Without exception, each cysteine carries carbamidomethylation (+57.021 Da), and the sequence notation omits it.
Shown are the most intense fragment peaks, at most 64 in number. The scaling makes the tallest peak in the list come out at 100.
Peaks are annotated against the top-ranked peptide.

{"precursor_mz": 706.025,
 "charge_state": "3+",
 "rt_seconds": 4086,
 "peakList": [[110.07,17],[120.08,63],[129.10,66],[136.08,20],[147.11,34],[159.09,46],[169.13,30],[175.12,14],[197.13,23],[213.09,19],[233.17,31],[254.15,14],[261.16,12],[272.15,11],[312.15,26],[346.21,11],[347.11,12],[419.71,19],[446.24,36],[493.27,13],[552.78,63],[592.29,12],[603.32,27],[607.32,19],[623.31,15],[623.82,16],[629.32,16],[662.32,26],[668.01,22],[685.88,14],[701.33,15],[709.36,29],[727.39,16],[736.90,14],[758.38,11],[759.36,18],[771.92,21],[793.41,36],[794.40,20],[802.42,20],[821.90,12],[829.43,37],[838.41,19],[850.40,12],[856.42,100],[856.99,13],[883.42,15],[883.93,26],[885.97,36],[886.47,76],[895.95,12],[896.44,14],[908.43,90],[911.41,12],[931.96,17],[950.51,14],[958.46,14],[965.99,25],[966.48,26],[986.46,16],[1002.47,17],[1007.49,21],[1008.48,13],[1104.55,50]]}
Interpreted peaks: 147.11: y1 | 346.21: y3 | 493.27: y4 | 607.32: y5 | 793.41: y6 | 908.43: y7 | 1007.49: y8 | 1104.55: y9 | 552.78: y9(2+) | 883.42: y16(2+) | 931.96: y17(2+) | 254.15: b3 | 129.10: a2 | 312.15: int. PVD | 446.24: int. PPPPG | 120.08: Imm-F | 159.09: Imm-W
Assignment: GVPPPPGPPSEPVDWNFAQK
Estimated probability: 99%
Share of listed intensity explained: 38%
Backbone bonds with an ion: 10 of 19
Protein's organism: Mus musculus
Observed mass: 2115.053 Da
Stretches of unproven order: G1-P3, P5-E11, A18-Q19

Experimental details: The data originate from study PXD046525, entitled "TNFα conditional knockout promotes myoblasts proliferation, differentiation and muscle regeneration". The sample derives from Mus musculus. Conditions of this sample: material: primary myoblasts; genotype: floxed control (Tnf flox); time: 2 days differentiation; extract: nuclear protein fraction. Enzyme: trypsin. MS/MS on Orbitrap Exploris 480, fragmentation by HCD.